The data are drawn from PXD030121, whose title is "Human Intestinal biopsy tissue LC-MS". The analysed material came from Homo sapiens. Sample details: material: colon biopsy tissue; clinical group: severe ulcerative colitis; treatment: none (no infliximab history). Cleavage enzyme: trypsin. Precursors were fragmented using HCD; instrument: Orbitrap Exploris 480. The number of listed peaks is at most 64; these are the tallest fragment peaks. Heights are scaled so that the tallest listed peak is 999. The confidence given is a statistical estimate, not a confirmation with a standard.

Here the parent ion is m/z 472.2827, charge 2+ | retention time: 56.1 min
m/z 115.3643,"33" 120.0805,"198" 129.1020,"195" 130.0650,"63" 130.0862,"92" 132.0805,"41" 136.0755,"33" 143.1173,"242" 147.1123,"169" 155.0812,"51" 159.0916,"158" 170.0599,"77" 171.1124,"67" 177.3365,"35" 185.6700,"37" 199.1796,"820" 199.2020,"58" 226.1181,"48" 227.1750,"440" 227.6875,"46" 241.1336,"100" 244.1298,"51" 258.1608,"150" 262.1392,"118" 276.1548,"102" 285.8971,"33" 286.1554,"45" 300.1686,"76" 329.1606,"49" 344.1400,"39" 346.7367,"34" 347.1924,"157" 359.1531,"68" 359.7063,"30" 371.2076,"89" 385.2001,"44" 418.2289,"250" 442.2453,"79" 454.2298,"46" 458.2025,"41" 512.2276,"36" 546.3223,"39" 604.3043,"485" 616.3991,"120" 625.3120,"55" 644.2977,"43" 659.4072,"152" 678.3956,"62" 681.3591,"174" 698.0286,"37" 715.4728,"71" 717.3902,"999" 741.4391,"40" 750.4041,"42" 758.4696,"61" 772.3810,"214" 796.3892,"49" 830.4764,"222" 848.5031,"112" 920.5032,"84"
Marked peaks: y6 717.3902, a2 199.1796, y5 604.3043, b2 227.1750, y4 418.2289, y7 830.4764, y1-H2O 129.1020, y1 147.1123, imm(W) 159.0916, y3 347.1924, y2 276.1548, y1-NH3 130.0862, internal-LWA 371.2076, internal-LWAA 442.2453, internal-LW 300.1686, internal-WAA 329.1606, internal-WAAE 458.2025
Likeliest peptide: LLLWAAEK [99%]
Modified residues: none
Explained intensity: 58%
Cleavages seen: 7 of 7
Protein match: Ankyrin repeat domain-containing protein 49 (ANKRD49, Q8WVL7)
Protein positions: 77-84
Precursor neutral mass: 942.551 Da